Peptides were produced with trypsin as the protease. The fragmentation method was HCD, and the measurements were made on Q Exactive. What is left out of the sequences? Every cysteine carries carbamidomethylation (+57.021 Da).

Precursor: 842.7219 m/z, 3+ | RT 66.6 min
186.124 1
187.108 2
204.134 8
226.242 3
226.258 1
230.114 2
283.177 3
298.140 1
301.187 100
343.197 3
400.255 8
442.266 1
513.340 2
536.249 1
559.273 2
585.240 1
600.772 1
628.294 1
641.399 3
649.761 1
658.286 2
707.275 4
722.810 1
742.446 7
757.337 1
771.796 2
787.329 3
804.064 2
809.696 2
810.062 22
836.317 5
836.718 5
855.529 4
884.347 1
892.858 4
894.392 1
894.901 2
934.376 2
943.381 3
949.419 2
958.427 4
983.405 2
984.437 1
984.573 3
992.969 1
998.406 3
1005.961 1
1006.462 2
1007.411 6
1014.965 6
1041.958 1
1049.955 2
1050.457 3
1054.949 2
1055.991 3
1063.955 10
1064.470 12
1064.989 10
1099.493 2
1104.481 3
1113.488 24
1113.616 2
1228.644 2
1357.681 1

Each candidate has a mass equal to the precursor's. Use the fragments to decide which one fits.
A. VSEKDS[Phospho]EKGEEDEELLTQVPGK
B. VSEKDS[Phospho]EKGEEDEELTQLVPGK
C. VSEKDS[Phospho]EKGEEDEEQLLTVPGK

B fits best. Looking at matched b and y ions, we get 23 for A, 26 for B and 20 for C.

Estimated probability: 99%
Assignments:
204.134	y2
301.187	y3
400.255	y4
513.340	y5
641.399	y6
742.446	y7
855.529	y8
984.573	y9
1113.616	y10
1228.644	y11
1357.681	y12
984.437	y17++
1041.958	y18++
809.696	y21+++
187.108	b2
559.273	b5
983.405	b8
585.240	b10++
649.761	b11++
707.275	b12++
771.796	b13++
836.317	b14++
892.858	b15++
943.381	b16++
1007.411	b17++
1063.955	b18++
1113.488	b19++
186.124	y2-H2O
283.177	y3-H2O
992.969	y18-H3PO4++
298.140	b3-H2O
628.294	b6-H3PO4
757.337	b7-H3PO4
536.249	b10-H3PO4++
600.772	b11-H3PO4++
658.286	b12-H3PO4++
722.810	b13-H3PO4++
787.329	b14-H3PO4++
884.347	b15-NH3++
894.392	b16-H3PO4++
934.376	b16-H2O++
958.427	b17-H3PO4++
998.406	b17-H2O++
1014.965	b18-H3PO4++
1054.949	b18-H2O++
1104.481	b19-H2O++
810.062	p-H3PO4+++
836.718	p-H2O+++
230.114	int. TQ
343.197	int. LTQ
442.266	int. TQLV
894.901	b16-H3PO4++ isotope